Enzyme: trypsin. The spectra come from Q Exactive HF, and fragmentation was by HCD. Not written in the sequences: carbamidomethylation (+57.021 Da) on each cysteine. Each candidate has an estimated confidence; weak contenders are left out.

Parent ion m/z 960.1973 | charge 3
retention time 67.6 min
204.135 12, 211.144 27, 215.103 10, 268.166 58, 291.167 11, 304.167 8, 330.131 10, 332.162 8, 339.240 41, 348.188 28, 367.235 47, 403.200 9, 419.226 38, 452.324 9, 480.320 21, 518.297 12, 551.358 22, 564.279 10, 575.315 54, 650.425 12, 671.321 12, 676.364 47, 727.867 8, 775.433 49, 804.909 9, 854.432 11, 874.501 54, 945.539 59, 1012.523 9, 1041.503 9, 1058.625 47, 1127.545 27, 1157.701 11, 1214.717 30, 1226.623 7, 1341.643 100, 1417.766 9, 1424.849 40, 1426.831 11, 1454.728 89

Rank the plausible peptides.
1. GATANNLRDVDVDIPLGVLAVVTGVAGSGK 0.99

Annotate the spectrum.
y2 = 204.135, int IP = 211.144, int DV = 215.103, int PLG = 268.166, y3 = 291.167, int DVD = 330.131, y4 = 348.188, int PLGV = 367.235, y5 = 419.226, int PLGVL = 480.320, y6 = 518.297, int PLGVLA = 551.358, b11^2 = 564.279, y7 = 575.315, b13^2 = 671.321, y8 = 676.364, b14^2 = 727.867, y9 = 775.433, y10 = 874.501, y11 = 945.539, b10 = 1012.523, y12 = 1058.625, b11 = 1127.545, y13 = 1157.701, y14 = 1214.717, b12 = 1226.623, b13 = 1341.643, y16 = 1424.849, b14 = 1454.728